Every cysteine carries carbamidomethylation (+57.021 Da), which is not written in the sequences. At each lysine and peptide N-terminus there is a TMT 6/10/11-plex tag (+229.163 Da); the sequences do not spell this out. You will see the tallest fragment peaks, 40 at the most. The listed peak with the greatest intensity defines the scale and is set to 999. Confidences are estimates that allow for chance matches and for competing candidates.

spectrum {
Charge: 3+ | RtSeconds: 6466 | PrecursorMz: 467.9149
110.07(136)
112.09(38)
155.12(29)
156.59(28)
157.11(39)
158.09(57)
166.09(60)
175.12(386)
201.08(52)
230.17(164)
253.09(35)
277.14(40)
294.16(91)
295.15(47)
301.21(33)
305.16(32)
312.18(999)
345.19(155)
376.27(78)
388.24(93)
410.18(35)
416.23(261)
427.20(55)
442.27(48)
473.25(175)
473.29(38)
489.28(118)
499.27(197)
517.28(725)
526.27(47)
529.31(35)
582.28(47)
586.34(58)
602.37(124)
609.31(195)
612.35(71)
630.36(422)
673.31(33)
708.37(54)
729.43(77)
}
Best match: DATLVM[+15.9949]VDHR - 99%
Chemical formula: C56[13C]4H101N16[15N]O19S; Calculated monoisotopic mass: 1400.7285 Da; Error: -4.0 ppm; Backbone bonds with an ion: 9 of 9; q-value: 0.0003; Protein: Uncharacterized protein (CHLRE_02g142126v5, A8JDK1); Protein positions: 75-84; Order taken from the database: none
Peak annotations: {"110.07": "imm. H", "112.09": "imm. R-NH3", "156.59": "y2^2", "157.11": "y1-H2O", "158.09": "y1-NH3", "175.12": "y1", "230.17": "tag ion", "253.09": "internal-DH", "294.16": "y2-H2O", "295.15": "y2-NH3", "312.18": "y2", "345.19": "b1", "388.24": "a2", "410.18": "y3-NH3", "416.23": "b2", "427.20": "y3", "489.28": "a3", "499.27": "b3-H2O", "517.28": "b3", "526.27": "y4", "602.37": "a4", "609.31": "y5-CH4SO", "612.35": "b4-H2O", "630.36": "b4", "673.31": "y5", "708.37": "y6-CH4SO", "729.43": "b5"}

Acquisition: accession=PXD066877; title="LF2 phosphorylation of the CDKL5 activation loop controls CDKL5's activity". The specimen is from Chlamydomonas reinhardtii. The study asks how the kinase CDKL5 (LF5) is activated by LF2 and how its loss changes cilia in Chlamydomonas. Purified flagella from wild type and lf5 mutant cells, along with CDKL5 mutant and rescued strains, were compared by TMT-labelled proteomics and phosphoproteomics. Each run holds a TMT mix of several strains. Flagella proteins separated by SDS-PAGE, in-gel trypsin digestion, TMT 6-plex labelling, high-pH reversed-phase fractionation (8 fractions) or Fe-NTA phosphopeptide enrichment; nanoLC C18 on Q Exactive Plus or Orbitrap Fusion. The peptides come from proteins digested with trypsin. The fragments were produced by HCD.